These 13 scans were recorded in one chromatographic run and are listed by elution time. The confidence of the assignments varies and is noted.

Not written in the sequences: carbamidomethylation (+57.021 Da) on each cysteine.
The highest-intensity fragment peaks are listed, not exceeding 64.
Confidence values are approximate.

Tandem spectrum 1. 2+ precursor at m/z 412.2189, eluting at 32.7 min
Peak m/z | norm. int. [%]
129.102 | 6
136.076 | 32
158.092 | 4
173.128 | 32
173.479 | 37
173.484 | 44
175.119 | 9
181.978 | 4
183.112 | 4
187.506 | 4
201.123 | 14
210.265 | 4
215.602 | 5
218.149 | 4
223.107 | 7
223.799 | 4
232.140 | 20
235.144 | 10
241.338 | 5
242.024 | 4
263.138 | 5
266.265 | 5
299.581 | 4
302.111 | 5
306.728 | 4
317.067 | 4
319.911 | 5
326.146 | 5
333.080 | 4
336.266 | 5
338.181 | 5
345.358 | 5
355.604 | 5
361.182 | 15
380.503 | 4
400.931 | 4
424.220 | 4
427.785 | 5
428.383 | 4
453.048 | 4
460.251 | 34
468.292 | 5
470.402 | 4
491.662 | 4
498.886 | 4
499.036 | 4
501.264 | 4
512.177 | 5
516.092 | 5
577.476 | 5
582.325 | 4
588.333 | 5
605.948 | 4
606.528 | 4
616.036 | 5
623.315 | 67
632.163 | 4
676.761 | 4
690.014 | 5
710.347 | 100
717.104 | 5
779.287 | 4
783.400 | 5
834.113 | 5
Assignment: ISYVEGR
Confidence: 0.99
Order taken from the database: none
Annotated peaks: 136.076: imm Y; 158.092: y1-NH3; 173.128: a2; 175.119: y1; 183.112: b2-H2O; 201.123: b2; 232.140: y2; 235.144: int. YV-CO; 263.138: int. YV; 361.182: y3; 460.251: y4; 623.315: y5; 710.347: y6

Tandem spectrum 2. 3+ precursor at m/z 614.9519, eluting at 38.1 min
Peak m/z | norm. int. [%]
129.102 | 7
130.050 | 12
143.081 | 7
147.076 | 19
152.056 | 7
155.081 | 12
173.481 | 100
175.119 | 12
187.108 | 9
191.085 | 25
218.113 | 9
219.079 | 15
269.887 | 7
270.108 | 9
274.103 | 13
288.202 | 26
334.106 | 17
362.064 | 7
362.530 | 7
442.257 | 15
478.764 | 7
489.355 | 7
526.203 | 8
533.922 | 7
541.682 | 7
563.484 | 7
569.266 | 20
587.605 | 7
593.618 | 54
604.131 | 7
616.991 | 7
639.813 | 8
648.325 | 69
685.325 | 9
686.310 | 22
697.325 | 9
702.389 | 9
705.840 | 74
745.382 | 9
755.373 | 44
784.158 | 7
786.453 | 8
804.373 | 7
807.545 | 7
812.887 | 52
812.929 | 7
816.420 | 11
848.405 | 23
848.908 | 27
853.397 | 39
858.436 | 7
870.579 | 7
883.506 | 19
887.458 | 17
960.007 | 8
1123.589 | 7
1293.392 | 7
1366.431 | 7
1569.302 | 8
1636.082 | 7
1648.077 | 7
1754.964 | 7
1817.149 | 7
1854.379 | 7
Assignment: M[Oxidation]ADVDGNGHIDREELR
Confidence: 0.99
Order taken from the database: G6-D11, R12-E14
Annotated peaks: 155.081: b2-CH4SO; 175.119: y1; 191.085: a2; 219.079: b2; 270.108: b3-CH4SO; 288.202: y2; 334.106: b3; 593.618: prec-CH4SO 3+; 639.813: y11-NH3 2+; 648.325: y11 2+; 697.325: y12-NH3 2+; 702.389: y5; 705.840: y12 2+; 755.373: y13 2+; 804.373: y14-NH3 2+; 812.887: y14 2+; 848.405: y15 2+; 848.908: y15 2+ 13C

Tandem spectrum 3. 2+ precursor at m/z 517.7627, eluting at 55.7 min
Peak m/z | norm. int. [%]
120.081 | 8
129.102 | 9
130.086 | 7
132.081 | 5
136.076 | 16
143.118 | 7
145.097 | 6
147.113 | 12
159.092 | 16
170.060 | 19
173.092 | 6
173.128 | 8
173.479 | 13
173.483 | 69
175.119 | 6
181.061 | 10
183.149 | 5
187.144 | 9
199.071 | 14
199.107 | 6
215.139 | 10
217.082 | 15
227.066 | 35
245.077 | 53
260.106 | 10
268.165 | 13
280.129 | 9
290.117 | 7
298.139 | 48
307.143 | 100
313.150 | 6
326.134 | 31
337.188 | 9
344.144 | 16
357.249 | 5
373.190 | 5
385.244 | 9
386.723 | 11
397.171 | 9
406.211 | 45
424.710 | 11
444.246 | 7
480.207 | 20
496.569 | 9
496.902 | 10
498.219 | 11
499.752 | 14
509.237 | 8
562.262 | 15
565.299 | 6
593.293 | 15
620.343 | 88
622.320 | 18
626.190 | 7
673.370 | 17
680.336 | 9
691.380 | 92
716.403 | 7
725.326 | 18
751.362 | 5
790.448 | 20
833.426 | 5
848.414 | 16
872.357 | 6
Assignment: EDVATLVCK
Confidence: 0.99
Order taken from the database: E1-D2, T5-L6
Annotated peaks: 129.102: y1-H2O; 130.086: y1-NH3; 145.097: int. AT-CO; 147.113: y1; 173.092: int. AT; 187.144: int. TL-CO; 215.139: int. TL; 217.082: a2; 227.066: b2-H2O; 245.077: b2; 260.106: int. VC; 290.117: y2-NH3; 307.143: y2; 326.134: b3-H2O; 337.188: y6-H2O 2+; 344.144: b3; 373.190: int. LVC; 385.244: int. VATL; 386.723: y7-H2O 2+; 397.171: b4-H2O; 406.211: y3; 498.219: b5-H2O; 620.343: y5; 673.370: y6-H2O; 691.380: y6; 790.448: y7

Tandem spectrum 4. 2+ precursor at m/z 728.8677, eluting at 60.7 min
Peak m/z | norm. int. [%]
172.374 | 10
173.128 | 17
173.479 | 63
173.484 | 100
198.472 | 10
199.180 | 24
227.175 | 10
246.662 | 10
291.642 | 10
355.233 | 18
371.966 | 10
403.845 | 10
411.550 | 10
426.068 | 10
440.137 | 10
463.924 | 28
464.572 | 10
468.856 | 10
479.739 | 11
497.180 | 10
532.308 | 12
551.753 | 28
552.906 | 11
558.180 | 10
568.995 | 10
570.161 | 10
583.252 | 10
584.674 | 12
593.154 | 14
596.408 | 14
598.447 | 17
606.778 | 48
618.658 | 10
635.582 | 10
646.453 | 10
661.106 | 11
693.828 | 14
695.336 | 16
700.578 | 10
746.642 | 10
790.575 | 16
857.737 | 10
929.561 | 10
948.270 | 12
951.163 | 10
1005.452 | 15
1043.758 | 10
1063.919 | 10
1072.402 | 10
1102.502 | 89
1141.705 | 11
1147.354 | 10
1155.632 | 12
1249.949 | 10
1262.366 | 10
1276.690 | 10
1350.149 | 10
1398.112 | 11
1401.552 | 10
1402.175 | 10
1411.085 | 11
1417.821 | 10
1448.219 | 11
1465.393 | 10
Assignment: LLQPGGDLTEEER
Confidence: 0.90
Order taken from the database: G5-R13
Annotated peaks: 199.180: a2; 227.175: b2; 355.233: b3; 551.753: y10 2+; 606.778: y11-H2O 2+; 1005.452: y9; 1102.502: y10

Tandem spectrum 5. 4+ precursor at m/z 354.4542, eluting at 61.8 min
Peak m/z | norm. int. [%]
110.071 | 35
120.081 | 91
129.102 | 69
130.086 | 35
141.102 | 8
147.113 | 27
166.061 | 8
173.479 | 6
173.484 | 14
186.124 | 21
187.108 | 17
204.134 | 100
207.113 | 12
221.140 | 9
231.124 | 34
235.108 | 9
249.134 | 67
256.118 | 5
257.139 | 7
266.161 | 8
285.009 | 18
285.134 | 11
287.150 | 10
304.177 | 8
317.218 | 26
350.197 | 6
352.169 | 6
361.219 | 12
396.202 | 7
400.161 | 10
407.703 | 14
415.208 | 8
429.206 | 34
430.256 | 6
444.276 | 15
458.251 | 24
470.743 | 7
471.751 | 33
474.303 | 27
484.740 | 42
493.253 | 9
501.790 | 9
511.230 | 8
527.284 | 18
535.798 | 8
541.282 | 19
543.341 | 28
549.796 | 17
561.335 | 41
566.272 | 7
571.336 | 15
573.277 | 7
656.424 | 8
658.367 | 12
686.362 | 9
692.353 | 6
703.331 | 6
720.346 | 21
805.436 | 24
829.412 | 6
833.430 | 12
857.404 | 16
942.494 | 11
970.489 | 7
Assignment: KHFDFRPGLIGK
Confidence: 0.99
Order taken from the database: K1-H2, F5-G8
Annotated peaks: 110.071: imm H; 120.081: imm F; 129.102: y1-H2O; 130.086: y1-NH3; 147.113: y1; 186.124: y2-H2O; 187.108: y2-NH3; 204.134: y2; 249.134: b2-NH3; 256.118: b4-NH3 2+; 257.139: int. HF-CO; 266.161: b2; 285.134: int. HF; 304.177: int. FR; 317.218: y3; 350.197: prec-NH3 4+; 396.202: b3-NH3; 400.161: int. HFD; 407.703: b6-NH3 2+; 444.276: y8 2+; 458.251: int. FRPG; 484.740: b8-NH3 2+; 493.253: b8 2+; 501.790: y9 2+; 511.230: b4-NH3; 541.282: b9-NH3 2+; 549.796: b9 2+; 566.272: int. FDFR

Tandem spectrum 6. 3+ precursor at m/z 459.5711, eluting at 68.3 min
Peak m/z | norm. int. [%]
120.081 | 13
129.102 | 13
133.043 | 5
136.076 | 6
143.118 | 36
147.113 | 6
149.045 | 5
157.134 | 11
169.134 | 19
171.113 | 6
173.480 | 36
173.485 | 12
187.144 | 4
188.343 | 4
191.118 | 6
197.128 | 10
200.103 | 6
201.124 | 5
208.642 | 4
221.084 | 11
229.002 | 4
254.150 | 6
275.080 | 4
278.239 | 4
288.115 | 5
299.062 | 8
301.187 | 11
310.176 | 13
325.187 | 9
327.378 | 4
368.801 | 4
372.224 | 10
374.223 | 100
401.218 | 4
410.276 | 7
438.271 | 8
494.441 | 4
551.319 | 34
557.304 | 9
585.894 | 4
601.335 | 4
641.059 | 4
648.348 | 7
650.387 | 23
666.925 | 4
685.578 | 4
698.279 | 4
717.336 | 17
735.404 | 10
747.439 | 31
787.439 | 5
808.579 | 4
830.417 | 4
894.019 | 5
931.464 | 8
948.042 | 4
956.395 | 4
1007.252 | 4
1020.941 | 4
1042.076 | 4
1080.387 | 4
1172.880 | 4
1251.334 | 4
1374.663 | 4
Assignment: GAAFVTICNAAGPK
Confidence: 0.90
Order taken from the database: G1-A3, F4-V5, N9-A10, G12-P13
Annotated peaks: 120.081: imm F; 129.102: y1-H2O; 133.043: imm C(cam); 147.113: y1; 200.103: b3; 301.187: y3; 372.224: y4; 557.304: y6; 717.336: y7; 830.417: y8; 931.464: y9

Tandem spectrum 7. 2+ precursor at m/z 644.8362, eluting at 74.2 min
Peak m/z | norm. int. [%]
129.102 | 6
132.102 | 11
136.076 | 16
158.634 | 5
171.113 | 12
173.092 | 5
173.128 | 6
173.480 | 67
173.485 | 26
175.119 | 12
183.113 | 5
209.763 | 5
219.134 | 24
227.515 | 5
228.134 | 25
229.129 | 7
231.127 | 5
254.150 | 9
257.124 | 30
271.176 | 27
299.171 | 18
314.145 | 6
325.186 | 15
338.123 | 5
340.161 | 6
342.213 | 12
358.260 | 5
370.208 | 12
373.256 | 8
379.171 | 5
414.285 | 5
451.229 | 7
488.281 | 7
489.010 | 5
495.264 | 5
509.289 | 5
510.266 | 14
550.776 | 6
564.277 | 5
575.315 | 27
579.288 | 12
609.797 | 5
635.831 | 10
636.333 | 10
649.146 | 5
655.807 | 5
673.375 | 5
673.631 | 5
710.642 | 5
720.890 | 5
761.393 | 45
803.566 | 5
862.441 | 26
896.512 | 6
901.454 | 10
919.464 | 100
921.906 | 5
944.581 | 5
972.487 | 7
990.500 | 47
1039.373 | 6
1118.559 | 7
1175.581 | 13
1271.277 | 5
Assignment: LGGAAGTWSDVVR
Confidence: 0.99
Order taken from the database: none
Annotated peaks: 171.113: b2; 175.119: y1; 228.134: b3; 257.124: int. GGAA; 271.176: a4; 299.171: b4; 342.213: a5; 370.208: b5; 373.256: y3; 451.229: y8-H2O 2+; 488.281: y4; 510.266: b7-H2O; 550.776: y11-H2O 2+; 575.315: y5; 579.288: y12-H2O 2+; 635.831: prec-H2O 2+; 636.333: prec-H2O 2+ 13C; 761.393: y6; 862.441: y7; 901.454: y8-H2O; 919.464: y8; 972.487: y9-H2O; 990.500: y9; 1118.559: y11; 1175.581: y12

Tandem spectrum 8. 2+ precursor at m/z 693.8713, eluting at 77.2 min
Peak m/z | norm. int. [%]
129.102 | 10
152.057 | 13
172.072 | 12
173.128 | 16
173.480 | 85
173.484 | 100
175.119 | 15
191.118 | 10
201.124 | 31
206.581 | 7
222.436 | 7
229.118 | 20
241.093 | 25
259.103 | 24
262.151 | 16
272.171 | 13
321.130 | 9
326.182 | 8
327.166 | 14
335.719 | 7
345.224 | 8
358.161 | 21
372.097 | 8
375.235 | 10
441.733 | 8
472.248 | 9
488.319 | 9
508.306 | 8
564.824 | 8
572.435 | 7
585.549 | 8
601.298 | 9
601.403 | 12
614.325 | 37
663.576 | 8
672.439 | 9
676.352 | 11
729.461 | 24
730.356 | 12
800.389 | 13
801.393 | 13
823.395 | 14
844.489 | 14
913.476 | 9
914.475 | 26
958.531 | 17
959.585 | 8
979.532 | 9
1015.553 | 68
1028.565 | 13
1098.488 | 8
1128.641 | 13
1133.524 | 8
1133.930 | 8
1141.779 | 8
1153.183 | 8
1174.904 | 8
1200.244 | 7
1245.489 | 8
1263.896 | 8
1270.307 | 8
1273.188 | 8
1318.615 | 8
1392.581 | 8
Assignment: GNSLGNDGAILLSR
Confidence: 0.99
Order taken from the database: G1-N2
Annotated peaks: 172.072: b2; 175.119: y1; 241.093: b3-H2O; 259.103: b3; 262.151: y2; 375.235: y3; 488.319: y4; 564.824: y11 2+; 601.403: y5; 672.439: y6; 729.461: y7; 844.489: y8; 958.531: y9; 1015.553: y10; 1128.641: y11

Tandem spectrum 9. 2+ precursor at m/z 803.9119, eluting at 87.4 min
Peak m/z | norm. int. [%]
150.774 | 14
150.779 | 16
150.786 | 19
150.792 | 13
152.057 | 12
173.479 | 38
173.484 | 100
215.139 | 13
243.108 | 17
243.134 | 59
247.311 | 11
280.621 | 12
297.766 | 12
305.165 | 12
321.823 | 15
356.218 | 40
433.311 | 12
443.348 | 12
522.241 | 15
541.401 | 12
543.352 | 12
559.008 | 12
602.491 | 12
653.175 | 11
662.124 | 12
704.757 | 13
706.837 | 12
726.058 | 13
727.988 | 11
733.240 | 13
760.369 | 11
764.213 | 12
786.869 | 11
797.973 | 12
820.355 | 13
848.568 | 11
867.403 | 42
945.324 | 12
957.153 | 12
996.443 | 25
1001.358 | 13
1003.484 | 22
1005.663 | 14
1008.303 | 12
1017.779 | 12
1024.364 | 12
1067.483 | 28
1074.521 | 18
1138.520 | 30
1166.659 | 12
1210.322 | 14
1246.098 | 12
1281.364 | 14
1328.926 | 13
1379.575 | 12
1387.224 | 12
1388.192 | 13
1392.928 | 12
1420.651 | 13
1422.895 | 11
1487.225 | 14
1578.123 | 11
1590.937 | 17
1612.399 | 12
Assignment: LEILAAEPDM[Oxidation]YVAR
Confidence: 0.90
Order taken from the database: L1-E2, P8-R14
Annotated peaks: 215.139: a2; 243.134: b2; 356.218: b3; 867.403: y7; 996.443: y8; 1003.484: y9-CH4SO; 1067.483: y9; 1074.521: y10-CH4SO; 1138.520: y10

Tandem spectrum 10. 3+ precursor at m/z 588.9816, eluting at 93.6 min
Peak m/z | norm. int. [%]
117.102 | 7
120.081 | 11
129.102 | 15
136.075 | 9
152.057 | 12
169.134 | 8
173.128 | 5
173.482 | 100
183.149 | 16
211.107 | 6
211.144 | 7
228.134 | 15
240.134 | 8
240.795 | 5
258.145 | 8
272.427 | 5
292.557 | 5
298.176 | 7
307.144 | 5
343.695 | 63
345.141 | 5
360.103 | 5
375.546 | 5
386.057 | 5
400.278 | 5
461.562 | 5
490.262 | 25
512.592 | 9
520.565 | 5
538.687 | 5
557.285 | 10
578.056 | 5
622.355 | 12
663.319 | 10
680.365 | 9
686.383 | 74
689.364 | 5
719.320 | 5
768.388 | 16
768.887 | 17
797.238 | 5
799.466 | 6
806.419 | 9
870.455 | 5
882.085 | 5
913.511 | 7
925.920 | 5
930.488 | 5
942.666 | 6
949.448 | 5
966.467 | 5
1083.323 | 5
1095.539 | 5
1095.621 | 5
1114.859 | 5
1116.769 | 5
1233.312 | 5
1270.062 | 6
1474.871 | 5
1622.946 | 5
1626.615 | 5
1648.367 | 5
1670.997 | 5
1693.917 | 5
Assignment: GVTIGNFYGGIPVTQNK
Confidence: 0.90
Order taken from the database: G1-T3, I4-F7, P12-V13, T14-K17
Annotated peaks: 120.081: imm F; 129.102: a2; 136.075: imm Y; 228.134: int. GGI; 240.134: b3-H2O; 258.145: b3; 298.176: int. PVT; 343.695: y6 2+; 490.262: y4; 686.383: y6; 689.364: b7; 799.466: y7; 913.511: y9; 949.448: b10-NH3; 966.467: b10

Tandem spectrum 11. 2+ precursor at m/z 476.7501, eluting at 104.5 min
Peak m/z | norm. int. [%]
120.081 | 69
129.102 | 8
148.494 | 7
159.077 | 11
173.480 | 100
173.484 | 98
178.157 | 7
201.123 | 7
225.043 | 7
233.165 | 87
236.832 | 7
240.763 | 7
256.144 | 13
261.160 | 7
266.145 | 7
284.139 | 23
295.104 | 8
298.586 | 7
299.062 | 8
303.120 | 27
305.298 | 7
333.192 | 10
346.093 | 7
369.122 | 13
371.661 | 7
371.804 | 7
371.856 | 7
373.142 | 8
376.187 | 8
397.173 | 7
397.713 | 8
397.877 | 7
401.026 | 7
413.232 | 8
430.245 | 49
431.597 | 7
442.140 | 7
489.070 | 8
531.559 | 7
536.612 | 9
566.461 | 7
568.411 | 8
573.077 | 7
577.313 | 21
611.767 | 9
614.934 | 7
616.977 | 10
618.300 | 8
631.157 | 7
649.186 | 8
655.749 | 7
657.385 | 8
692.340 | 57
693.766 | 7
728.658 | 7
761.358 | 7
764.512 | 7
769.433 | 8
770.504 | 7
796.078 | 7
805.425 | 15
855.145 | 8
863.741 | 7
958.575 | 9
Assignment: FIDFPWK
Confidence: 0.99
Order taken from the database: W6-K7
Annotated peaks: 120.081: imm F; 129.102: y1-H2O; 233.165: a2; 261.160: b2; 333.192: y2; 376.187: b3; 430.245: y3; 577.313: y4; 692.340: y5; 805.425: y6

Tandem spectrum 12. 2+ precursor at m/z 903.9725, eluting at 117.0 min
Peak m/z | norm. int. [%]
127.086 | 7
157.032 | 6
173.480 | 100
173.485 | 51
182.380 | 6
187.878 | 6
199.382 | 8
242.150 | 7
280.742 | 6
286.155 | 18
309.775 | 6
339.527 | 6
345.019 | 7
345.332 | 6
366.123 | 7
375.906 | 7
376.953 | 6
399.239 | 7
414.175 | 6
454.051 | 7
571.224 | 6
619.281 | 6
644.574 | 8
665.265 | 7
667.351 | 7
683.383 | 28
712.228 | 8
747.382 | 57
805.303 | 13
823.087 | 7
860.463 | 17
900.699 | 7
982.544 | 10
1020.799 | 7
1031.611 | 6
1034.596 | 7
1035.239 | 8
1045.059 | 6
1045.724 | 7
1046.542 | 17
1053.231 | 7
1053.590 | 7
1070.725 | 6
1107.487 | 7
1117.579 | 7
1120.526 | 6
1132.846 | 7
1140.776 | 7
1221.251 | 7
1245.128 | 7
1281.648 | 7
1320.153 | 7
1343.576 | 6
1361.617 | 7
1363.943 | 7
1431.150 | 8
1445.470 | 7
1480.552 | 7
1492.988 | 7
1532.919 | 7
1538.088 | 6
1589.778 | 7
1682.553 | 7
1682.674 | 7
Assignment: VWLQYAWIPGLAM[Oxidation]SR
Confidence: 0.90
Order taken from the database: V1-W2, Q4-Y5, P9-R15
Annotated peaks: 286.155: b2; 399.239: b3; 683.383: y7-CH4SO; 747.382: y7; 860.463: y8; 982.544: y9-CH4SO; 1046.542: y9; 1117.579: y10

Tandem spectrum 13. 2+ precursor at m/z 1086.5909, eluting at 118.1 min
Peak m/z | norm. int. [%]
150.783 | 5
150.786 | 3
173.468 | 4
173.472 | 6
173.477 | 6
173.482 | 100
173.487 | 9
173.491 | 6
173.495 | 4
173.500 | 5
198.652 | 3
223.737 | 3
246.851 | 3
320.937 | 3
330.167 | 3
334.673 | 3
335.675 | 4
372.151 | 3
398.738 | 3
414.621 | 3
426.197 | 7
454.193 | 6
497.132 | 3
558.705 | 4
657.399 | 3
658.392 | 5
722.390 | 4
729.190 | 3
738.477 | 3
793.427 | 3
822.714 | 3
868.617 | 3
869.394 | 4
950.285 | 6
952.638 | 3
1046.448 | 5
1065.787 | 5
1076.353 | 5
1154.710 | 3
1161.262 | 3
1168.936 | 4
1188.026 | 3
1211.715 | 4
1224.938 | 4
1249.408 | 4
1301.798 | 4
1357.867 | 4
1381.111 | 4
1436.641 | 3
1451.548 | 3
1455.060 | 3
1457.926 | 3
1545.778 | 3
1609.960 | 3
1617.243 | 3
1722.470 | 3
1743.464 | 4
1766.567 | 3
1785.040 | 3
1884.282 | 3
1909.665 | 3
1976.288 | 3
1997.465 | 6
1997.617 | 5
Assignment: QQDVIDVVGLGAIAAPM[Oxidation]FALK
Confidence: 0.60
Runners-up: none of these (prob. 0.40)
Annotated peaks: 372.151: b3; 454.193: b4-NH3; 658.392: y6-CH4SO; 722.390: y6; 793.427: y7; 1211.715: y13-CH4SO

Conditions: Source organism: Chlamydomonas reinhardtii. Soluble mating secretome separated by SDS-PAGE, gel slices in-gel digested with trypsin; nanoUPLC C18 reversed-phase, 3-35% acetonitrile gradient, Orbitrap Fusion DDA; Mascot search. The protease used was trypsin. MS/MS on Orbitrap Fusion, fragmentation by HCD.